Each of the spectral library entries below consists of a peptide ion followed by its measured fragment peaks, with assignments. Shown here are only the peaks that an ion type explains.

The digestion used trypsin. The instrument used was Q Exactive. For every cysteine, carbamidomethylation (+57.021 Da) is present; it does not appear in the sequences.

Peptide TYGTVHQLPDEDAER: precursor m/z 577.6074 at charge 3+
101.070 15 Imm-Q
102.056 4 Imm-E
110.072 49 Imm-H
136.076 40 Imm-Y
175.120 24 y1
213.087 5 internal PD
237.123 100 a2
265.119 6 b2
266.126 17 internal HQ
375.201 23 y3
395.204 9 internal GTVH
457.157 5 internal PDED
490.225 9 y4
605.277 2 y10^2
619.268 25 y5
734.296 11 y6
831.352 65 y7
944.431 24 y8
1054.480 3 y9-H2O
1055.461 9 y9-NH3
1072.490 14 y9
1209.547 4 y10
Estimated probability: 99%

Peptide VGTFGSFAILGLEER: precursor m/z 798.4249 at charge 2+
120.081 100 Imm-F
129.103 24 a2
157.098 7 b2
159.077 9 internal GT
175.120 35 y1
221.128 14 internal TF-CO
240.135 16 b3-H2O
249.124 7 internal TF
284.197 9 internal ILG
304.162 17 y2
603.310 23 y5
716.397 35 y6
829.471 20 y7
900.510 31 y8
1047.586 12 y9
1134.616 13 y10
1191.627 57 y11
Estimated probability: 99%

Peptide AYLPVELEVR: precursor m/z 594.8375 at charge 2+
136.076 41 Imm-Y
169.134 31 internal PV-CO
175.119 13 y1
197.129 16 internal PV
207.114 68 a2
235.109 32 b2
274.187 18 y2
326.171 9 internal PVE
516.311 9 y4
645.358 16 y5
744.426 23 y6
841.479 100 y7
Estimated probability: 99%

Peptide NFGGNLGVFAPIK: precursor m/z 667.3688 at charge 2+
120.081 100 Imm-F
129.103 11 y1-H2O
130.086 10 y1-NH3
147.113 23 y1
183.150 19 internal PI-CO
211.144 12 internal PI
229.095 7 internal GGN
234.124 74 a2
245.092 13 b2-NH3
260.197 7 y2
262.119 23 b2
304.164 7 internal GVF
357.250 70 y3
428.287 22 y4
575.357 19 y5
731.446 30 y7
844.524 7 y8
1072.617 14 y11
Estimated probability: 99%